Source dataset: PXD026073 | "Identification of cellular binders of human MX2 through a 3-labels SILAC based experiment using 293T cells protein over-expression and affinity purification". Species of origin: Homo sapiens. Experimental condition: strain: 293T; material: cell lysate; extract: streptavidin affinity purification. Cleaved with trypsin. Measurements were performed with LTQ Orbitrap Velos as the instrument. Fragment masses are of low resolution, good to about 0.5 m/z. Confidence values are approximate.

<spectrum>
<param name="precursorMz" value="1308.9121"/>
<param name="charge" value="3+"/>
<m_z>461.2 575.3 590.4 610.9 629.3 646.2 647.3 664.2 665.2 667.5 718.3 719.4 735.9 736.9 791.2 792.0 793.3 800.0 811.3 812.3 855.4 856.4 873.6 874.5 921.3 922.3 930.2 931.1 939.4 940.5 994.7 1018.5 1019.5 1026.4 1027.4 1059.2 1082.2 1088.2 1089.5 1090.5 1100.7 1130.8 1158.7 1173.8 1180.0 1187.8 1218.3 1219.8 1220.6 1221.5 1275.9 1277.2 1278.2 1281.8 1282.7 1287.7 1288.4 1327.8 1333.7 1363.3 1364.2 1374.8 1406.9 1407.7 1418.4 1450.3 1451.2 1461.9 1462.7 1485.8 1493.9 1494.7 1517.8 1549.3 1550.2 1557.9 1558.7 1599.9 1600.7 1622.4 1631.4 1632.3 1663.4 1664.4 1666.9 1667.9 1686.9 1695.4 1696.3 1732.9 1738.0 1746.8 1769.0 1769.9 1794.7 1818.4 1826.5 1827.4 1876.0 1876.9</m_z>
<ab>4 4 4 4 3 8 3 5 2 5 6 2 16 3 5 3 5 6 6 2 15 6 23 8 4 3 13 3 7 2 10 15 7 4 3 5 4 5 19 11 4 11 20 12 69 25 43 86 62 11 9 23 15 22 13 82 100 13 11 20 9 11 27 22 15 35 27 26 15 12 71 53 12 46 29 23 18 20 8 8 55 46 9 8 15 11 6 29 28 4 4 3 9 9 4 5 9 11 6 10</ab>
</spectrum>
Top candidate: SWDFGAFQSSSATDSSM[+15.9949]EEIFQHLMAYHQEASKR (prob. 0.99)
Mods: oxidation on M17
Molecular formula: C170H246N46O58S2
Monoisotopic mass: 3923.7156 Da
Error: -0.3 ppm
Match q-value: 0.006
Neutral mass: 3923.714 Da
Order not fixed by the main ion series: S1-W2, S15-M17, A31-K33
Annotated peaks: 461.2 = y_4+; 575.3 = b_5-H2O+; 590.4 = y_5+; 610.9 = y_10++; 646.2 = b_6-H2O+; 647.3 = b_6-H2O+ isotope; 664.2 = b_6+; 665.2 = b_6+ isotope; 667.5 = y_11++; 718.3 = y_6+; 719.4 = y_6+ isotope; 735.9 = y_12++; 793.3 = b_7-H2O+; 800.0 = y_13++; 811.3 = b_7+; 812.3 = b_7+ isotope; 855.4 = y_7+; 856.4 = y_7+ isotope; 873.6 = y_14++; 930.2 = y_15++; 939.4 = b_8+; 940.5 = b_8+ isotope; 994.7 = y_16++; 1018.5 = y_8+; 1019.5 = y_8+ isotope; 1026.4 = b_9+; 1027.4 = b_9+ isotope; 1059.2 = y_17++; 1089.5 = y_9+; 1130.8 = y_30+++; 1180.0 = y_31+++; 1218.3 = y_32+++; 1219.8 = y_20++; 1277.2 = y_21++; 1287.7 = b_23-H2O++; 1327.8 = y_22++; 1333.7 = y_11+; 1363.3 = y_23++; 1406.9 = y_24++; 1450.3 = y_25++; 1493.9 = y_26++; 1557.9 = y_27++; 1622.4 = y_28-H2O++; 1631.4 = y_28++; 1666.9 = y_29++; 1695.4 = y_30++; 1732.9 = b_30++; 1769.0 = y_31++; 1826.5 = y_32++; 1876.0 = b_33++